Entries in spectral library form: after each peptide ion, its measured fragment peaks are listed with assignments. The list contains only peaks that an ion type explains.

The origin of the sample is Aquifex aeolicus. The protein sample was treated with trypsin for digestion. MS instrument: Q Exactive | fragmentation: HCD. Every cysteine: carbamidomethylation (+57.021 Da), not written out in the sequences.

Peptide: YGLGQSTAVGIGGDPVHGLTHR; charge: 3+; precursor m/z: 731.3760
171.11 16 GL internal
175.12 42 y1
186.09 15 GQ internal
215.14 49 LT internal
221.09 60 b2
360.70 35 y6(2+)
413.22 18 y3
458.76 59 y8(2+)
573.29 38 y11(2+)
583.33 60 y5
629.84 33 y12(2+)
658.35 100 y13(2+)
707.88 61 y14(2+)
720.39 43 y6
793.92 40 y16(2+)
837.44 74 y17(2+)
892.95 16 y18-NH3(2+)
916.51 96 y8
929.98 44 y19(2+)
1088.55 22 y10
1145.58 71 y11
1315.69 52 y13
Certainty: 99%